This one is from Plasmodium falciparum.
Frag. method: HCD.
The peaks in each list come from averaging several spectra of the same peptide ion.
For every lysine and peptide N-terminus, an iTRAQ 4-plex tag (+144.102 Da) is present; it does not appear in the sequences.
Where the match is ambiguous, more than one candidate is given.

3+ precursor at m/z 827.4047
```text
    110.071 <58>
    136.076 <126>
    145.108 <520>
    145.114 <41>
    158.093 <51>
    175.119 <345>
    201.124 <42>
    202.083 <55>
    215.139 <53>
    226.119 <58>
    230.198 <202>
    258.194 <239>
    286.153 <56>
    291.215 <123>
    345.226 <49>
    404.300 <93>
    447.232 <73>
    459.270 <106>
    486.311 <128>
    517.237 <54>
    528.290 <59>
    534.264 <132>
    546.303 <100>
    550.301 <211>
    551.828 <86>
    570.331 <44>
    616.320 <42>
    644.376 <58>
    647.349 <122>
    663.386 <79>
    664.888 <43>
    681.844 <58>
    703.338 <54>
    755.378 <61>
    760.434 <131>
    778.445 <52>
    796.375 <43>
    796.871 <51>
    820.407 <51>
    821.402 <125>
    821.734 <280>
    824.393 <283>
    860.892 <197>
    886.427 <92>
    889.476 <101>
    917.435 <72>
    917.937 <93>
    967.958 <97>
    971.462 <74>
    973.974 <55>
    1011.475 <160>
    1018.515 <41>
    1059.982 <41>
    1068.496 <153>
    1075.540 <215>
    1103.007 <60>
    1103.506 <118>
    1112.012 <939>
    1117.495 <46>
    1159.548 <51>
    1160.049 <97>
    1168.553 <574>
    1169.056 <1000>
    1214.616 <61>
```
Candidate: ISNSYDFFMRGEEILSGSQR
Match confidence: firm
Modified residues: only the fixed ones | Molecular formula: C105[13C]3H166N29[15N]O35S | Bonds covered: 17 of 19 | Stretches of unproven order: G17-Q19
Annotation: immonium Y at 136.076 | cleaved tag at 145.108 | y1-NH3 at 158.093 | y1 at 175.119 | internal LS at 201.124 | internal SN at 202.083 | a1 at 230.198 | b1 at 258.194 | y2-NH3 at 286.153 | b2 at 345.226 | y4 at 447.232 | b3 at 459.270 | y5-NH3 at 517.237 | b4-H2O at 528.290 | y5 at 534.264 | b4 at 546.303 | y11²⁺ at 616.320 | y6 at 647.349 | y12²⁺ at 681.844 | b10²⁺ at 703.338 | y13²⁺ at 755.378 | y7 at 760.434 | b12²⁺ at 796.375 | b12²⁺ iso1 at 796.871 | y14-NH3²⁺ at 820.407 | parent-H2O³⁺ at 821.402 | parent-NH3³⁺ at 821.734 | b6 at 824.393 | b13²⁺ at 860.892 | y15²⁺ at 886.427 | y8 at 889.476 | b14²⁺ at 917.435 | b14²⁺ iso1 at 917.937 | y16²⁺ at 967.958 | b7 at 971.462 | b15²⁺ at 973.974 | y17²⁺ at 1011.475 | y9 at 1018.515 | y18-NH3²⁺ at 1059.982 | y18²⁺ at 1068.496 | y10 at 1075.540 | y19-H2O²⁺ at 1103.007 | y19-NH3²⁺ at 1103.506 | y19²⁺ at 1112.012 | y11-NH3 at 1214.616